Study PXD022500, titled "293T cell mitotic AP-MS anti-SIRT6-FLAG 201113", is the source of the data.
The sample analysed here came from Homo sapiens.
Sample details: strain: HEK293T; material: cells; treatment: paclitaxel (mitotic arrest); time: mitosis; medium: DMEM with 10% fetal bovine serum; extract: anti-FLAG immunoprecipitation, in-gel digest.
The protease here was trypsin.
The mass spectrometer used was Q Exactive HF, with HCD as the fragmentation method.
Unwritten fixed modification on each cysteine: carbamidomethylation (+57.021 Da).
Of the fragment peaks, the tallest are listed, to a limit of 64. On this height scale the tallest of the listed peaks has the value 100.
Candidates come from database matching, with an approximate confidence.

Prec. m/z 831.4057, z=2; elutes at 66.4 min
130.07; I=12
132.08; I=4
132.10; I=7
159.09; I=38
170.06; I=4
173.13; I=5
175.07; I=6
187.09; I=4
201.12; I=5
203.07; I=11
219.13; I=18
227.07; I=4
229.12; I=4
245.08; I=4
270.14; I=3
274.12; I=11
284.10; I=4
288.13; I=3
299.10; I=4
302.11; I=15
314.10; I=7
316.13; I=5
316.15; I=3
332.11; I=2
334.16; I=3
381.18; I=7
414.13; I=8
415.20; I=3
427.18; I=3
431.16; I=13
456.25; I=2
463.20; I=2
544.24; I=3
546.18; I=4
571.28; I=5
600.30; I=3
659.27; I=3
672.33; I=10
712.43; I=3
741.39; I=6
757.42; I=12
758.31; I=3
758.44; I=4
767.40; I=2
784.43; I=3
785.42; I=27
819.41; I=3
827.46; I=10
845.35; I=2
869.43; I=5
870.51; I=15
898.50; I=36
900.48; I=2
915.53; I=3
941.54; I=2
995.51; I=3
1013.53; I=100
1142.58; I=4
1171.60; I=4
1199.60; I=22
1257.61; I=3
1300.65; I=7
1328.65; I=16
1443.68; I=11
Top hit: GELRDTILDWEDSL
Conf.: high, 99%
Modified residues: none; Precursor mass error: +1.5 ppm; Source protein: NAD-dependent protein deacylase sirtuin-6 (SIRT6, Q8N6T7); Protein positions: 179-192; Organism: Homo sapiens; Measured neutral mass: 1660.797 Da; Cleavage: one end was not made by the enzyme; Order taken from the database: G1-R4
Peak identities:
- y1, 132.10
- y2, 219.13
- y3, 334.16
- y4, 463.20
- b4, 456.25
- b5, 571.28
- b6, 672.33
- b7, 785.42
- b8, 898.50
- b9, 1013.53
- b10, 1199.60
- b10^2+, 600.30
- b11, 1328.65
- b12, 1443.68
- y2-18, 201.12
- y3-18, 316.15
- b7-18, 767.40
- b9-18, 995.51
- a7, 757.42
- a8, 870.51
- a11, 1300.65
- DS-28 internal, 175.07
- DS internal, 203.07
- ED-18 internal, 227.07
- LD internal, 229.12
- ED internal, 245.08
- DW-28 internal, 274.12
- WE-28 internal, 288.13
- DW internal, 302.11
- EDS-18 internal, 314.10
- WE internal, 316.13
- EDS internal, 332.11
- LDW internal, 415.20
- DWE internal, 431.16
- LDWE internal, 544.24
- DWED internal, 546.18
- imm(W), 159.09